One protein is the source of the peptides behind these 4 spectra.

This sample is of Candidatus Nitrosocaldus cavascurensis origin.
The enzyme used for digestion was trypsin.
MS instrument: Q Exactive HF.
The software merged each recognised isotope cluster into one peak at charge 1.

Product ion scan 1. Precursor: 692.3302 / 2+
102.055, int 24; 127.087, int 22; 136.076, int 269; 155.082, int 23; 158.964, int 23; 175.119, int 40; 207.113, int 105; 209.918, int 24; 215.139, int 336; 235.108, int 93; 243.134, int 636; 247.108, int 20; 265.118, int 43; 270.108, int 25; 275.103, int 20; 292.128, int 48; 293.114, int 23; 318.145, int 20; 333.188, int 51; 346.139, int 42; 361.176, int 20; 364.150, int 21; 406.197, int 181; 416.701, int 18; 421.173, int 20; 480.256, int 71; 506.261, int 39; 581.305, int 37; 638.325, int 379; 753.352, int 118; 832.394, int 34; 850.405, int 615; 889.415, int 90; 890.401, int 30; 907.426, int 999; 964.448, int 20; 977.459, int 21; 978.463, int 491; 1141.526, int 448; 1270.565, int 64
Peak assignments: 175.119 y1 | 333.188 y3 | 480.256 y4 | 581.305 y5 | 638.325 y6 | 753.352 y7 | 850.405 y8 | 907.426 y9 | 978.463 y10 | 1141.526 y11 | 1270.565 y12 | 243.134 b2 | 406.197 b3 | 832.394 y8-H2O | 416.701 y8-H2O++ | 889.415 y9-H2O | 890.401 y9-NH3 | 215.139 a2 | 127.087 GP-CO internal | 155.082 GP internal | 207.113 YA-CO internal | 235.108 YA internal | 265.118 EY-CO internal | 270.108 GPD internal | 275.103 EY-H2O internal | 292.128 YAG internal | 293.114 EY internal | 346.139 EYA-H2O internal | 364.150 EYA internal | 421.173 EYAG internal | 102.055 immonium E | 136.076 immonium Y
ID: IEYAGPDGTFGTR (99%)

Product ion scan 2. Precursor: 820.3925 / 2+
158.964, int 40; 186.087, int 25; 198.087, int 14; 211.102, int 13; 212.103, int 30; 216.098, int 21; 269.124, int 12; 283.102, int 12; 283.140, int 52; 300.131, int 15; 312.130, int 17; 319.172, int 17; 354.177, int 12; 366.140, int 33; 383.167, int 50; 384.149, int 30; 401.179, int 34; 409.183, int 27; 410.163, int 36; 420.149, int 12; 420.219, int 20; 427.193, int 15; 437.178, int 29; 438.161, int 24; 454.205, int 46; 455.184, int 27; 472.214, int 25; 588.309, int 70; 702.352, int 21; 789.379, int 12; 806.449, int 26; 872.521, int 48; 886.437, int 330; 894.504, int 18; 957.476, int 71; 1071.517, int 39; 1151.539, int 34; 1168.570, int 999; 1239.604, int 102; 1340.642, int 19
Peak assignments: 319.172 y3 | 420.219 y4 | 588.309 y6 | 702.352 y7 | 789.379 y8 | 886.437 y9 | 957.476 y10 | 1071.517 y11 | 1168.570 y12 | 1239.604 y13 | 1340.642 y14 | 186.087 b2 | 300.131 b3 | 401.179 b4 | 472.214 b5 | 1151.539 y12-NH3 | 283.102 b3-NH3 | 383.167 b4-H2O | 384.149 b4-NH3 | 454.205 b5-H2O | 455.184 b5-NH3 | 198.087 NT-H2O internal | 212.103 PN internal | 216.098 NT internal | 283.140 APN internal | 354.177 APNA internal
ID: ANNTAPNAPSNPATGSR (99%)

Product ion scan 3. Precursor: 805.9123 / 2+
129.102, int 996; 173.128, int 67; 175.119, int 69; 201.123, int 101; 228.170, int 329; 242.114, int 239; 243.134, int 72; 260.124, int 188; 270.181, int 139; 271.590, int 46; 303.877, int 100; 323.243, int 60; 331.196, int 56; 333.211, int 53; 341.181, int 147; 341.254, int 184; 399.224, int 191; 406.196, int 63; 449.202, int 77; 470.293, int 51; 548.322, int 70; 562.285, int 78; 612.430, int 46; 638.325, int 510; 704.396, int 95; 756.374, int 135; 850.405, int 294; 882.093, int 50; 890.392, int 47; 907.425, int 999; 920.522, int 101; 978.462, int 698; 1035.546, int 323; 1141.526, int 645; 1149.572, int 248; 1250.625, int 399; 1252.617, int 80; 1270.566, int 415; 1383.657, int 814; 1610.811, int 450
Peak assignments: 175.119 y1 | 638.325 y6 | 850.405 y8 | 907.425 y9 | 978.462 y10 | 1141.526 y11 | 1270.566 y12 | 1383.657 y13 | 756.374 y14++ | 228.170 b2 | 341.254 b3 | 470.293 b4 | 704.396 b6 | 890.392 y9-NH3 | 323.243 b3-H2O | 1610.811 prec | 243.134 IE internal | 406.196 IEY internal
ID: VKIEYAGPDGTFGTR (99%)

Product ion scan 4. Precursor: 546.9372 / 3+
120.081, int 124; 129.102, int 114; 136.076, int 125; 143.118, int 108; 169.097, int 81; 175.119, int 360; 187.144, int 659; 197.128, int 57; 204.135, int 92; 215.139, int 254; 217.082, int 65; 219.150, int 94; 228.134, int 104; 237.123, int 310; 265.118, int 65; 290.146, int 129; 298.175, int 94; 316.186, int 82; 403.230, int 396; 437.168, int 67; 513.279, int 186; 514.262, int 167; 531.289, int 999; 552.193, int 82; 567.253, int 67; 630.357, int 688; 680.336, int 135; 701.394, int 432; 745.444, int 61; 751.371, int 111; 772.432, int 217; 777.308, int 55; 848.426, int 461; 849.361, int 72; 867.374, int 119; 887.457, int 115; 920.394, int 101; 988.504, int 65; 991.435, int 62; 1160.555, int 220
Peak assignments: 175.119 y1 | 290.146 y2 | 403.230 y3 | 531.289 y4 | 630.357 y5 | 701.394 y6 | 772.432 y7 | 887.457 y8 | 988.504 y9 | 1160.555 y11 | 215.139 b2 | 316.186 b3 | 867.374 b8 | 513.279 y4-H2O | 514.262 y4-NH3 | 197.128 b2-H2O | 298.175 b3-H2O | 849.361 b8-H2O | 920.394 b9-H2O | 991.435 b10-H2O | 187.144 a2 | 217.082 DT internal | 228.134 VQ internal | 237.123 TY-CO internal | 265.118 TY internal | 437.168 TYGD internal | 136.076 immonium Y
ID: TLTYGDTDAAVQLDR (99%)

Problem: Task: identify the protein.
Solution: Putative Surface associated S-layer protein (NCAV_0187, A0A2K5AP30).

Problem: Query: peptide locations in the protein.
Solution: TLTYGDTDAAVQLDR (180-194), ANNTAPNAPSNPATGSR (296-312), VKIEYAGPDGTFGTR (723-737), IEYAGPDGTFGTR (725-737).

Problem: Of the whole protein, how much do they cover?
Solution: 47 out of 1242 residues (4%).